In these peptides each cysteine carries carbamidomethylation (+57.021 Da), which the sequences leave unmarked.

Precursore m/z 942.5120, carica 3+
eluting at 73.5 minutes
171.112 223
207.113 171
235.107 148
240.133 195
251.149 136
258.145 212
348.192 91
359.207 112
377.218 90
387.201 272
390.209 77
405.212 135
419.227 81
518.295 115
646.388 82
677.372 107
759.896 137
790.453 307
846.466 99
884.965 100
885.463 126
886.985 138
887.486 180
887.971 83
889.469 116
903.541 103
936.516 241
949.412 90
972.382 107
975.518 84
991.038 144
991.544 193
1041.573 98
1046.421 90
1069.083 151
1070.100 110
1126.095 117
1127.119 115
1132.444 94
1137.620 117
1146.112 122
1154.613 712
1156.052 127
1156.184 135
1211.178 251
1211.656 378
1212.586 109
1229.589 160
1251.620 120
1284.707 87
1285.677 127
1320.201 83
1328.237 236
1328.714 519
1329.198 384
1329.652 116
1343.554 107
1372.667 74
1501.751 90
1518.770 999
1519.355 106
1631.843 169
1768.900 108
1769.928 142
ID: AVSFIGNGVVIHLPGLFEEAEKNEKK (prob. 99%)
Mods: none; Error: +0.7 ppm; Matched intensity: 60%; Residues the ladder does not order: A1-V2, G8-V9, V10-I11, P14-L16, F17-E18, A20-E21, E24-K26
Interpreted peaks:
mz,ion
1518.770,y13
1154.613,b22^2
1211.656,b23^2
387.201,b4-H2O
1211.178,y22^2
936.516,prec-H2O^3
1328.237,y24^2
171.112,b2
258.145,b3
240.133,b3-H2O
991.544,y17^2+i
207.113,int(SF-CO)
1631.843,y14
1069.083,y19^2
235.107,int(SF)
991.038,y17^2
759.896,y13^2
251.149,int(IH)
405.212,b4
885.463,y15^2+i
1146.112,b22-NH3^2
1251.620,y10
1126.095,y20^2
518.295,b5
1768.900,y15
884.965,y15^2
846.466,y7
348.192,int(SFI)
1501.751,y13-NH3
377.218,a4
1284.707,y23^2
975.518,y8
646.388,y5

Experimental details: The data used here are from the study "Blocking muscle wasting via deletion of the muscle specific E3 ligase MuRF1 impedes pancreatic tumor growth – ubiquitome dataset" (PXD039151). Origin (species): Mus musculus. Experimental condition: material: tibialis anterior muscle (pooled); extract: diGly (K-ε-GG) ubiquitin remnant peptide enrichment. The protein sample was treated with trypsin for digestion. MS2 spectra: HCD, acquired on Orbitrap Fusion Lumos.